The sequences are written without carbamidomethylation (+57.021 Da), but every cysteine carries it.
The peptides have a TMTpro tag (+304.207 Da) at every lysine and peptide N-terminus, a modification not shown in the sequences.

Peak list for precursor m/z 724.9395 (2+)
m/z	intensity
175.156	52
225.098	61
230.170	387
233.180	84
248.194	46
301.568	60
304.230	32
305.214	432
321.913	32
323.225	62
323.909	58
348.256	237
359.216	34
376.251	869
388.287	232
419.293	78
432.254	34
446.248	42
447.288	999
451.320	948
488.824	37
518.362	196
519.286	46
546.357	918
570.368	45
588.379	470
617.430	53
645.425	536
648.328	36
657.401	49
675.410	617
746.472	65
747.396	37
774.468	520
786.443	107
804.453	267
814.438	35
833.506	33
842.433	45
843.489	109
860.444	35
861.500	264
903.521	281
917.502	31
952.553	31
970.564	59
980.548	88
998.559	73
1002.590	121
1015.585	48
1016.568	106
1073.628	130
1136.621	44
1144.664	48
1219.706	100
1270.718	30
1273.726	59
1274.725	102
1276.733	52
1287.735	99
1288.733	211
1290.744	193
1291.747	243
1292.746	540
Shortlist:
#1 AAVVESHK (confidence 0.99)
PTMs: only the fixed ones
Molecular formula: C52[13C]14H111N13[15N]4O18
Monoisotopic mass: 1447.8644 Da
Error: +0.0 ppm
Intensity explained: 72%
Backbone bonds with an ion: 7 of 7
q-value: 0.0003
Stretches of unproven order: none
Ions assigned: y1 = 451.32, y2 = 588.38, y3 = 675.41, y4 = 804.45, y5 = 903.52, y6 = 1002.59, y7 = 1073.63, b1 = 376.25, b2 = 447.29, b3 = 546.36, b4 = 645.43, b5 = 774.47, b6 = 861.50, b7 = 998.56, y2-H2O = 570.37, y3-H2O = 657.40, y4-H2O = 786.44, b6-H2O = 843.49, b7-H2O = 980.55, a1 = 348.26, a2 = 419.29, a3 = 518.36, a4 = 617.43, a5 = 746.47, a6 = 833.51, a7 = 970.56, int. SH = 225.10, intact tag = 305.21

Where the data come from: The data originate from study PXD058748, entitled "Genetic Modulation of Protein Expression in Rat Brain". In terms of species, the sample is from Rattus norvegicus. Experimental condition: material: whole brain. Proteolysis was carried out with trypsin. The mass spectrometer used was Orbitrap Fusion, with HCD as the fragmentation method.